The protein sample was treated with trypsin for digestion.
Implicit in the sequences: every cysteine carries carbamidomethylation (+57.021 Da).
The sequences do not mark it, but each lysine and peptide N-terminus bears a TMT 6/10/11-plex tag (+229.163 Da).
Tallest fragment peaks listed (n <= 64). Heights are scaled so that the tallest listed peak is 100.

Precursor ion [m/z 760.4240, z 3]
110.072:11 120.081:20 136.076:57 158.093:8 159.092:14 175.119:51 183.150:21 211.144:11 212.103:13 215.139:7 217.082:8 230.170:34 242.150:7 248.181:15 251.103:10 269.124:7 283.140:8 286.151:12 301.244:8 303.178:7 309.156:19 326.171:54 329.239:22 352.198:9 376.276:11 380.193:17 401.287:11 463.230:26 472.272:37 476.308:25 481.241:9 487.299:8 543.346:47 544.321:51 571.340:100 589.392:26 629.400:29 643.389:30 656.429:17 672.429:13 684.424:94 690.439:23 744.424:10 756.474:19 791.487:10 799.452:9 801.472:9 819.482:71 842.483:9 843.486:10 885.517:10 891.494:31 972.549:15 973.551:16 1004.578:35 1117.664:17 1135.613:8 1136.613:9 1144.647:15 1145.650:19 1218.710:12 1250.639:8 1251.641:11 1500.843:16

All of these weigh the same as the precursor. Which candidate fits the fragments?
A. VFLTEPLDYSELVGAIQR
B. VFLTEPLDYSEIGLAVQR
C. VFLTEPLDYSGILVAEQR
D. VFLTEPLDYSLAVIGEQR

Result: A, VFLTEPLDYSELVGAIQR. Matched b and y ions: 16 for A, 14 for B, 12 for C and 12 for D.

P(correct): 99%
Peak assignments:
imm F: 120.08
imm Y: 136.08
y1-NH3: 158.09
y1: 175.12
whole tag: 230.17
internal GAI: 242.15
y2-NH3: 286.15
a1: 301.24
y2: 303.18
internal PLD: 326.17
b1: 329.24
b2: 476.31
y4: 487.30
y5: 544.32
b3: 589.39
y6: 643.39
b4-H2O: 672.43
b4: 690.44
y7: 756.47
a5: 791.49
b5-H2O: 801.47
b5: 819.48
y8: 885.52
y9: 972.55
y9 iso1: 973.55
y10: 1135.61
y10 iso1: 1136.61
b8: 1144.65
b8 iso1: 1145.65
y11: 1250.64
y11 iso1: 1251.64
Probable co-eluting peptide: GAGGVIPPNATLIFDVELIR/3 at m/z 761.11, with y3 401.29, b4 472.27, b5 571.34, y5 629.40, b6 684.42, y6 744.42, y7 891.49, y8 1004.58, y9 1117.66, y10 1218.71, y13 1500.84